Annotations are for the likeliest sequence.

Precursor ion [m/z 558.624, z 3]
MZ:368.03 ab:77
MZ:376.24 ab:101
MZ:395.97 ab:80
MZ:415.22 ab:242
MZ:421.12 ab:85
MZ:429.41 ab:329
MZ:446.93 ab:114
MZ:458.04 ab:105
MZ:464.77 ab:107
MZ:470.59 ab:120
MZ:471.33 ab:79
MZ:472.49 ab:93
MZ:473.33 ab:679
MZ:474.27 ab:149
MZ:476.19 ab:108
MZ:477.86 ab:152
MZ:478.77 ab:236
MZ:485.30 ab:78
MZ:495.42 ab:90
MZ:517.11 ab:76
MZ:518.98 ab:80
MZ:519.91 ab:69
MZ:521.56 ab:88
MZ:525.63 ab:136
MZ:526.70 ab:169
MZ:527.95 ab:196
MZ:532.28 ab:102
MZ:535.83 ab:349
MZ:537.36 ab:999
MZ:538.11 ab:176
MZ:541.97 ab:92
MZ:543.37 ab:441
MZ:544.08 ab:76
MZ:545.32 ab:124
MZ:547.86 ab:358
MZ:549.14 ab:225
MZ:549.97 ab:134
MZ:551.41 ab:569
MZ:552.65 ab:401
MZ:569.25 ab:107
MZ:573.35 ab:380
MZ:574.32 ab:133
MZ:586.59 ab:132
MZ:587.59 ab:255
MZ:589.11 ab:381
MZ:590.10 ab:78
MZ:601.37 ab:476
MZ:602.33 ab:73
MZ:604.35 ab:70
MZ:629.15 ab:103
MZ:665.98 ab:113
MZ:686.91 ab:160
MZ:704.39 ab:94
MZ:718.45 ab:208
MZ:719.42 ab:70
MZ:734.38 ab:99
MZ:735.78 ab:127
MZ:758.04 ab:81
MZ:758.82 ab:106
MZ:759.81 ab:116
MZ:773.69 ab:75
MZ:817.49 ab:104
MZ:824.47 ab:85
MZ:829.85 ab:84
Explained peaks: 376.24 y1, 473.33 y2, 604.35 y3, 718.45 y4, 817.49 y5, 477.86 y6++, 551.41 y7++, 368.03 y7+++, 573.35 b3, 429.41 b5++, 478.77 b6++, 535.83 b7++, 601.37 b8++, 545.32 a3, 474.27 y2 iso1, 574.32 b3 iso1, 719.42 y4 iso1
Top candidate: (+229.16)-MPDM(+15.99)HVNMPK(+229.16) (about even, 50%) or (+229.16)-M(+15.99)PDMHVNMPK(+229.16) (about even, 45%)
The peaks do not settle the modification site.
From protein: Neuroblast differentiation-associated protein AHNAK (AHNAK, Q09666) | Organism: Homo sapiens | Observed mass: 1672.850 Da

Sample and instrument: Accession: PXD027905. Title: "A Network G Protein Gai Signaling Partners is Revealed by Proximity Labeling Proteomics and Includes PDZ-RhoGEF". The sample was taken from Homo sapiens. Enzymatic digestion was performed using trypsin. The instrument was Orbitrap Fusion, and the fragmentation method was CID. Fragment masses are of low resolution, good to about 0.5 m/z.